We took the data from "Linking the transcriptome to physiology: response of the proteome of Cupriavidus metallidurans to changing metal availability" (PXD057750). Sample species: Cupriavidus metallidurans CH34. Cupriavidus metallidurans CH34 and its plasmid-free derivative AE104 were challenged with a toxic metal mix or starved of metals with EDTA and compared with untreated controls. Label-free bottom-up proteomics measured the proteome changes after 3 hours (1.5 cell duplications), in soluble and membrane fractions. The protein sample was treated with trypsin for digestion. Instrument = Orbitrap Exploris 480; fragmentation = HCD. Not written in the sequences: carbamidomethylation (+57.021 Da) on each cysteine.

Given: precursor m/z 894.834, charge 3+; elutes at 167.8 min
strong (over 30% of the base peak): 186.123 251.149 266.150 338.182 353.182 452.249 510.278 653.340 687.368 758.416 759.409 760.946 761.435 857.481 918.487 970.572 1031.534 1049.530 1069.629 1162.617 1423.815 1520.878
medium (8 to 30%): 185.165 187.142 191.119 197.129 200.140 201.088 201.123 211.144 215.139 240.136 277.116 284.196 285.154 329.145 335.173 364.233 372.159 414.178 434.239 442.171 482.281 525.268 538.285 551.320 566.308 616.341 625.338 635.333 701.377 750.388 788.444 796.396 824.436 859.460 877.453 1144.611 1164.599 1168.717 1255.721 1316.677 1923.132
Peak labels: 616.341 -> y_5, 687.368 -> y_6, 758.416 -> y_7, 857.481 -> y_8, 970.572 -> y_9, 1069.629 -> y_10, 1168.717 -> y_11, 1255.721 -> y_12, 1423.815 -> y_14, 1520.878 -> y_15, 760.946 -> y_15²⁺, 251.149 -> b_2, 364.233 -> b_3, 566.308 -> b_5, 653.340 -> b_6, 750.388 -> b_7, 918.487 -> b_9, 1049.530 -> b_10, 525.268 -> b_10²⁺, 1162.617 -> b_11, 635.333 -> b_6-H2O, 1031.534 -> b_10-H2O, 1144.611 -> b_11-H2O, 211.144 -> int. LP, 266.150 -> int. PPA, 284.196 -> int. LVA, 329.145 -> int. NDV, 353.182 -> int. ASPP, 452.249 -> int. PPASV, 551.320 -> int. PPASVV
Suggested sequence: IHLMASPPAMLPPASVVLVAANDVLR
ID confidence: secure
Theoretical neutral mass: 2681.4761 Da
Matched intensity: 62%
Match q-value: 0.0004
Species: Cupriavidus metallidurans
Measured neutral mass: 2681.480 Da
Residues whose order the peaks leave open: I1-H2, M4-A5, P8-A9, P13-A14, N22-R26